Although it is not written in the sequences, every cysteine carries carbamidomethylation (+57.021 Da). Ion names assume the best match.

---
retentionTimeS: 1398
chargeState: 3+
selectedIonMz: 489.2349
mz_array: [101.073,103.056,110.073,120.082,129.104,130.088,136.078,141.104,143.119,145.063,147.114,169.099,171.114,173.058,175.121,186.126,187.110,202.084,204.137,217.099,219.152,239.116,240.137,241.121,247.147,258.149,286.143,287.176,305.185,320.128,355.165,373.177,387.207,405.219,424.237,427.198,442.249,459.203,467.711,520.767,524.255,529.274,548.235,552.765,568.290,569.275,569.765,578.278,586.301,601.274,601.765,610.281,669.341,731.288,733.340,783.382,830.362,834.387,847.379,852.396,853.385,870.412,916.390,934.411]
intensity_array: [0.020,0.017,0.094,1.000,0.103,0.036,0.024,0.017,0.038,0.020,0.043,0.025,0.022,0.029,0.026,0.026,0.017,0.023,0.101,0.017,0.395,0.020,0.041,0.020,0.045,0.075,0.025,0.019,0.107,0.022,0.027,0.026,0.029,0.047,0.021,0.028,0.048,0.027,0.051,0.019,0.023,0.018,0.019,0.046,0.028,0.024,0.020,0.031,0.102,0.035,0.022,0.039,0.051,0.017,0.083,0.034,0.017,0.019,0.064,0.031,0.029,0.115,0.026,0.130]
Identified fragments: 147.114: y1; 204.137: y2; 305.185: y3; 442.249: y4; 529.274: y5; 586.301: y6; 733.340: y7; 847.379: y8; 934.411: y9; 467.711: y9^2+; 524.255: y10^2+; 552.765: y11^2+; 610.281: y12^2+; 247.147: b2; 129.104: y1-18; 130.088: y1-17; 186.126: y2-18; 187.110: y2-17; 287.176: y3-18; 424.237: y4-18; 568.290: y6-18; 569.275: y6-17; 669.341: y7-64; 783.382: y8-64; 830.362: y8-17; 870.412: y9-64; 459.203: y9-17^2+; 520.767: y11-64^2+; 578.278: y12-64^2+; 601.274: y12-18^2+; 601.765: y12-17^2+; 219.152: a2; 143.119: int. GL-28; 145.063: int. GS; 171.114: int. GL; 173.058: int. N(deam)G; 202.084: int. SN; 239.116: int. HT; 240.137: int. GLS-18; 258.149: int. GLS; 286.143: int. N(deam)GL; 320.128: int. FN(deam)G; 373.177: int. N(deam)GLS; 110.073: immonium H; 120.082: immonium F
Assignment: VFN(deam)GLSNM(ox)GSHTGK
Conf.: 0.99
Mods: deamidation on N3 and oxidation on M8; Mass error: +11.0 ppm; Cleavages seen: 12 of 13; From protein: Suprabasin (SBSN, Q6UWP8); Observed mass: 1464.683 Da

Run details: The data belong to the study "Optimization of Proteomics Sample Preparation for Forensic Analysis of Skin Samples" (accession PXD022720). Sample origin: Homo sapiens. The study optimizes protein extraction and tryptic digestion of pooled human epidermal skin for forensic proteomics. Conditions compare surfactants (RapiGest vs ProteaseMAX, at two concentrations), digestion time (3 vs 16 hours) and digestion temperature (37 vs 50 °C). Sample conditions: material: epidermal skin (pooled from donors); extract: ProteaseMAX surfactant; time: 16 h trypsin digestion; digestion temperature: 37 °C. The digestion used trypsin. The instrument used was Q Exactive.